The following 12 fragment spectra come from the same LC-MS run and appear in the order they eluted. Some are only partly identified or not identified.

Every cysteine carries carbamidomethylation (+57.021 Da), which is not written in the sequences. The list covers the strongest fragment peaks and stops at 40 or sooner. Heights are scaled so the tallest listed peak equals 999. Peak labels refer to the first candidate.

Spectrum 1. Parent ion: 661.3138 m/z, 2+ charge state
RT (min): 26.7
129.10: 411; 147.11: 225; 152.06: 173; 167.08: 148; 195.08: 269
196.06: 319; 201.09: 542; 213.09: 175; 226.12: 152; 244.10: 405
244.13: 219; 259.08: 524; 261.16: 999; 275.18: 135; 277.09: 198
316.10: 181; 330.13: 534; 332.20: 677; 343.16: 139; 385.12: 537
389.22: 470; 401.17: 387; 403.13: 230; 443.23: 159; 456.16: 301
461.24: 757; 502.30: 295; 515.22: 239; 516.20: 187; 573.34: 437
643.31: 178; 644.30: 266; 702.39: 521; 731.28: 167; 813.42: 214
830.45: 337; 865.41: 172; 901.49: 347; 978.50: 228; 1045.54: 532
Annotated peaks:
129.10,y1-H2O
147.11,y1
213.09,b2-CH4SO
259.08,b2-H2O
275.18,y2
277.09,b2
316.10,b3-H2O
389.22,y3
403.13,b4-H2O
502.30,y4
573.34,y5
702.39,y6
731.28,b7-H2O
813.42,y7-NH3
830.45,y7
901.49,y8
1045.54,y10
Possible identities:
* EM(ox)GSAQEALNQK - 0.99
Explained intensity: 40%; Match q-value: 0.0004; Observed mass: 1320.613 Da

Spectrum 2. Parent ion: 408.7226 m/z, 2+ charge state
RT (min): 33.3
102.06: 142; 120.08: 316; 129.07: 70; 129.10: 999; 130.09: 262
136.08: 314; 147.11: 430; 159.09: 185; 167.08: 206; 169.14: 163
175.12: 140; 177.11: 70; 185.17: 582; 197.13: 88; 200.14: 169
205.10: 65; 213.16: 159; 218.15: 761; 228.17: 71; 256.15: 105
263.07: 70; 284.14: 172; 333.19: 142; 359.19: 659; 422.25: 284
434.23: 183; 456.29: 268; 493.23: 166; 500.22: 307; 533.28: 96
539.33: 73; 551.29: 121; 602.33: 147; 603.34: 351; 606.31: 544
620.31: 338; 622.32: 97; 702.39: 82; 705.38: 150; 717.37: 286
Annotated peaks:
129.10,y1-H2O
130.09,y1-NH3
147.11,y1
159.09,imm W
169.14,a2
197.13,b2
200.14,y2-H2O
218.15,y2
359.19,y6²⁺
434.23,y4
500.22,internal-PWTD
620.31,y5
717.37,y6
Possible identities:
* VPWTDAK - 0.99
Explained intensity: 49%; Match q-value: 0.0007; Observed mass: 815.431 Da

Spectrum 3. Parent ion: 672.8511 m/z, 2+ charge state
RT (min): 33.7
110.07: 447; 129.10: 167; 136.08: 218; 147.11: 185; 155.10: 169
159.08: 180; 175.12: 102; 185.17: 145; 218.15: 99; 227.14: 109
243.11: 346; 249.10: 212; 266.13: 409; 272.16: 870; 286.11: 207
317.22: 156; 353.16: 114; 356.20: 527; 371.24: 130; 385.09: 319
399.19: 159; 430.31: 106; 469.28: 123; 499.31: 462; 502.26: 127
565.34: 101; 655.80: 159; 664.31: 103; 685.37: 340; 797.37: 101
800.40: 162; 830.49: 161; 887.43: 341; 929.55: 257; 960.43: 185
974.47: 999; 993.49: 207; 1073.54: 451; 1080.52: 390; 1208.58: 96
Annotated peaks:
159.08,b2
175.12,y1
272.16,b3
371.24,b4
499.31,y4
685.37,y6
800.40,y7
887.43,y8
974.47,y9
1073.54,y10
Possible identities:
* SAIVSSDGEPINR - 0.99
Explained intensity: 40%; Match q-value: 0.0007; Observed mass: 1343.688 Da
Another precursor seems to contribute: HQSPEFAMEAAK, 2+, precursor 673.32. Ions: y1 147.11, y2 218.15, b2 266.13, b3 353.16, b7 797.37, y9 993.49, y10 1080.52, y11 1208.58

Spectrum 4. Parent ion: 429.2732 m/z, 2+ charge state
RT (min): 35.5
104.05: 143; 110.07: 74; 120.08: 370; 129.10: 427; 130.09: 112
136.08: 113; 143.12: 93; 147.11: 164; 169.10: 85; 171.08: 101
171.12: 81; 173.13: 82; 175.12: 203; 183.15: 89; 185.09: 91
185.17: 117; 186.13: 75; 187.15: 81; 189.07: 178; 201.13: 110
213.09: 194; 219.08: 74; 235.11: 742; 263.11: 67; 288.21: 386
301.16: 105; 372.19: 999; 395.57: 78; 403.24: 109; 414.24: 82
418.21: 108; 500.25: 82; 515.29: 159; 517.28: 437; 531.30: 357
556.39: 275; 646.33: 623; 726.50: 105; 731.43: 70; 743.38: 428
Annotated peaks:
104.05,imm M
130.09,y1-NH3
147.11,y1
189.07,b2
556.39,y5
726.50,y7
Possible identities:
* MGLPAIKK - 0.90
Explained intensity: 12%; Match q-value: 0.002; Observed mass: 856.532 Da

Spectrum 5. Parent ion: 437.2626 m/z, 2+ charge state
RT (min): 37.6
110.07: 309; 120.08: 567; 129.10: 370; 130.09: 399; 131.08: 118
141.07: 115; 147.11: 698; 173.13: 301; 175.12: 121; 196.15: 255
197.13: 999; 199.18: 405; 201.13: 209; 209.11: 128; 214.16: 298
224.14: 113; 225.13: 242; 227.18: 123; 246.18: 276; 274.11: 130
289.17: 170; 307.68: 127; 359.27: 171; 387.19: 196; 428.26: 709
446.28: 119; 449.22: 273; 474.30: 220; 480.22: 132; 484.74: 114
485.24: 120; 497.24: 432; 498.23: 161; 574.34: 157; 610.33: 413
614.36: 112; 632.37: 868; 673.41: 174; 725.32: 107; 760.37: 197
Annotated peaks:
130.09,y1-NH3
147.11,y1
214.16,a2
224.14,b2-H2O
225.13,b2-NH3
246.18,y2
307.68,y6-H2O²⁺
359.27,y3
428.26,precursor-H2O²⁺
474.30,y4
497.24,b5-H2O
610.33,b6-H2O
614.36,y6-H2O
Possible identities:
* QLGTDLVK - 0.98
Explained intensity: 38%; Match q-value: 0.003; Observed mass: 872.511 Da

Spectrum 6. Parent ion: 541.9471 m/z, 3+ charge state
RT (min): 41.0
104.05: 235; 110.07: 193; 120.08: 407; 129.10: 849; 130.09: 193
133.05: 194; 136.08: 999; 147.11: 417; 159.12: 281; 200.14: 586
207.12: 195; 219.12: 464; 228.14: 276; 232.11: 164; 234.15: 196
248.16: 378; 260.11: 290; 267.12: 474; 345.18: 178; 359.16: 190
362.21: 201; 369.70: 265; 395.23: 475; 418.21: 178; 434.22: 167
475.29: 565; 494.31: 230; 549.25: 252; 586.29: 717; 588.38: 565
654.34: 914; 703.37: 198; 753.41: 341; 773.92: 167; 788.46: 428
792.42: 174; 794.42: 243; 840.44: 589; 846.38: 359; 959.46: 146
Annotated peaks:
120.08,imm F
129.10,y1-H2O
130.09,y1-NH3
133.05,imm C(cam)
147.11,y1
200.14,a2
228.14,b2
248.16,y2
359.16,internal-KDD
395.23,y3
494.31,y4
586.29,b5
654.34,y5
753.41,y6
840.44,y7
Possible identities:
* NLKDDPTSVCVFTK - 0.99
Explained intensity: 47%; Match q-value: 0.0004; Observed mass: 1622.819 Da

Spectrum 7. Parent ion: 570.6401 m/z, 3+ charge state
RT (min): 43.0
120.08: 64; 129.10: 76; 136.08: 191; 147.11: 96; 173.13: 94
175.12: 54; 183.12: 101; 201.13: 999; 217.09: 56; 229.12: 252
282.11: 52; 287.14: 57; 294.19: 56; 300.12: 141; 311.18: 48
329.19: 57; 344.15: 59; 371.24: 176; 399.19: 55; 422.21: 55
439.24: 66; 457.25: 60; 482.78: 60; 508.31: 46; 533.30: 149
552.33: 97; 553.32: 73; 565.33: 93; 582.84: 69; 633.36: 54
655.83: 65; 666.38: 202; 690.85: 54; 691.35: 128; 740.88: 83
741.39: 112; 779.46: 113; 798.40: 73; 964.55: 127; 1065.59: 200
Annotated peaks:
175.12,y1
201.13,a2
217.09,internal-DT
229.12,b2
287.14,internal-TGQ
344.15,b3
371.24,y3
482.78,y9²⁺
508.31,y4
533.30,y10²⁺
565.33,y5
582.84,y11²⁺
633.36,y12²⁺
666.38,y6
741.39,y14²⁺
779.46,y7
964.55,y9
1065.59,y10
Possible identities:
* DIDTTVTGQITGHPVR - 0.99
Explained intensity: 62%; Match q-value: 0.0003; Observed mass: 1708.898 Da

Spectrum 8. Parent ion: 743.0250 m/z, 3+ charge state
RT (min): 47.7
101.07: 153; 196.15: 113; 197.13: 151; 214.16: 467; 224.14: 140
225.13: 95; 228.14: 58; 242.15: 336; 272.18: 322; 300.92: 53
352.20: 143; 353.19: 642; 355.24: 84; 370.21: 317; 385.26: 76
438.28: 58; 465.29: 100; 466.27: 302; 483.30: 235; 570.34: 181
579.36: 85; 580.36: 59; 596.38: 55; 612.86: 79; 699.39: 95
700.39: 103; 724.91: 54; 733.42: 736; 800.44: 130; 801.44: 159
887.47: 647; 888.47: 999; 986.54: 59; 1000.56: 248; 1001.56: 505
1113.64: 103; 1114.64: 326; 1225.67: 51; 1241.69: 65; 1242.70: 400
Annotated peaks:
101.07,a1
Possible identities:
* QMGDMVIIDDYAHHPSEIR - 0.60
Observed mass: 2226.053 Da

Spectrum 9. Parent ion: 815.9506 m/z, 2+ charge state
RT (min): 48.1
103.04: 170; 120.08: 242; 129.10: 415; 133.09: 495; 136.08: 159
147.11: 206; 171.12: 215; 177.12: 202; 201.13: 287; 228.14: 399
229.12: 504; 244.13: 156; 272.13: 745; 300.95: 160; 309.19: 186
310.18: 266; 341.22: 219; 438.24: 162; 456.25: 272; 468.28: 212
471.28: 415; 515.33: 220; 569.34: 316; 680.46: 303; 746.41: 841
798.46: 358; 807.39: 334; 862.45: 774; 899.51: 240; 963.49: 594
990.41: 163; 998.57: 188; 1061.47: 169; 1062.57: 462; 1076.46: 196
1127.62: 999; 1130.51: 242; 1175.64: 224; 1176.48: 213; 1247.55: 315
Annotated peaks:
129.10,y1-H2O
147.11,y1
201.13,a2
229.12,b2
310.18,b3-H2O
341.22,internal-VQL
438.24,b4-H2O
456.25,b4
569.34,b5
862.45,y8
963.49,y9
998.57,y10-CH4SO
1062.57,y10
1175.64,y11
Possible identities:
* EVVQLVTPGTAIEM(ox)K - 0.90
Explained intensity: 37%; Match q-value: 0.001; Observed mass: 1629.887 Da

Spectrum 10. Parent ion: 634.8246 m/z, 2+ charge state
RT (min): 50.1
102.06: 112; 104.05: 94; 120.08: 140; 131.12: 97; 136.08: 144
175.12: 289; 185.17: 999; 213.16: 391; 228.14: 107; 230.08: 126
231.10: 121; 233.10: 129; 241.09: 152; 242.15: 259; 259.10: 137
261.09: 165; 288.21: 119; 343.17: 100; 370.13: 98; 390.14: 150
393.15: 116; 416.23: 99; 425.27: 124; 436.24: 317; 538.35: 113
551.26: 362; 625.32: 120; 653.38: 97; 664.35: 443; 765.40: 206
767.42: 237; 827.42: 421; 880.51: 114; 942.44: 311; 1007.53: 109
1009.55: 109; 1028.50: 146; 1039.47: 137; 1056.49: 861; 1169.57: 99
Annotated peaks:
120.08,imm F
136.08,imm Y
175.12,y1
185.17,a2
213.16,b2
228.14,internal-LN
230.08,internal-ND
343.17,internal-LND
393.15,internal-NDY
436.24,y3
551.26,y4
664.35,y5
827.42,y6
942.44,y7
1039.47,y8-NH3
1056.49,y8
1169.57,y9
Possible identities:
* VLNDYLDFNR - 0.99
Explained intensity: 63%; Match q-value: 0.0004; Observed mass: 1267.635 Da

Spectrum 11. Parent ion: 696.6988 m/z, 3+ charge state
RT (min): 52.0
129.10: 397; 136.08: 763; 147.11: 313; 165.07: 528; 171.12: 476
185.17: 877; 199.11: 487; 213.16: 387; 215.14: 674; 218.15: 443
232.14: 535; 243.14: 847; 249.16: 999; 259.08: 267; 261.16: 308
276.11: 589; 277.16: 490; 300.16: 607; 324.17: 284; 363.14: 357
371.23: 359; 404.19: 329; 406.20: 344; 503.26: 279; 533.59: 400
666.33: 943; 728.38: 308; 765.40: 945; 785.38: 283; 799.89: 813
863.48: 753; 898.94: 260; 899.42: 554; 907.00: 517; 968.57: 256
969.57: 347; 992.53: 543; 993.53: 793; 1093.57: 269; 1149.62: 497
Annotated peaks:
129.10,y1-H2O
147.11,y1
259.08,b2-NH3
276.11,b2
363.14,b3
863.48,y15²⁺
907.00,y16²⁺
Possible identities:
* M(ox)QSPVLDLLEEEKGEQVK - 0.60
Observed mass: 2087.075 Da
Another precursor seems to contribute: LEGVNLVYVGDGR, 2+, precursor 695.88. Ions: y2 232.14, b2 243.14, b3 300.16, y4 404.19, y5 503.26, y6 666.33, y7 765.40, y9 992.53

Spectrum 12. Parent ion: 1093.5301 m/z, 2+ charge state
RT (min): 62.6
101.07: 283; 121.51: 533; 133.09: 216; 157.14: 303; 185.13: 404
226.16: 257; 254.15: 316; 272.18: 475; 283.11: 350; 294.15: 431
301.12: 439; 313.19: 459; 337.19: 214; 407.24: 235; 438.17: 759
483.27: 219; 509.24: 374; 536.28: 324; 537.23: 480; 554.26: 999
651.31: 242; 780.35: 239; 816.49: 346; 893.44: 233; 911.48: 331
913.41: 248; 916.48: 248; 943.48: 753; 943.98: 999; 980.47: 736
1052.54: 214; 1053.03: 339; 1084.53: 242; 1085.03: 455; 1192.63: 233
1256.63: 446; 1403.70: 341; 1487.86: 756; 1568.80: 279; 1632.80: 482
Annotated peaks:
101.07,a1
254.15,internal-PGV
283.11,b3-H2O
294.15,y2
301.12,b3
407.24,y3
438.17,b5-NH3
483.27,internal-PGVTQ
536.28,y4
537.23,b6-NH3
554.26,b6
651.31,y5
780.35,y6
893.44,y7
911.48,y16-CH4SO²⁺
913.41,b9-NH3
916.48,y8-CH4SO
943.48,y16²⁺
943.98,y16²⁺ iso1
980.47,y8
1084.53,precursor-H2O²⁺
1085.03,precursor-NH3²⁺
1192.63,y10-CH4SO
1256.63,y10
1403.70,y11
1568.80,y13-CH4SO
1632.80,y13
Possible identities:
* QGDPGVTQFYLSLEDELM(ox)K - 0.90
Explained intensity: 70%; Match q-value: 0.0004; Observed mass: 2185.046 Da

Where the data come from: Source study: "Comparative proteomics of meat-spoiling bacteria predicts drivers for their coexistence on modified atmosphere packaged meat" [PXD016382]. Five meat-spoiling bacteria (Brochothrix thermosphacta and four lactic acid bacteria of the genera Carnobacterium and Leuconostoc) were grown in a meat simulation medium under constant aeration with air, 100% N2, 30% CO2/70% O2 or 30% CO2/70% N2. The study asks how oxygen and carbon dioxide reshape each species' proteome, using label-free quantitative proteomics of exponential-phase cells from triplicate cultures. Conditions of this sample: material: bacterial cells; medium: meat simulation medium; time: exponential growth phase. Proteins were subjected to digestion with trypsin. Acquired on Q Exactive HF-X with HCD.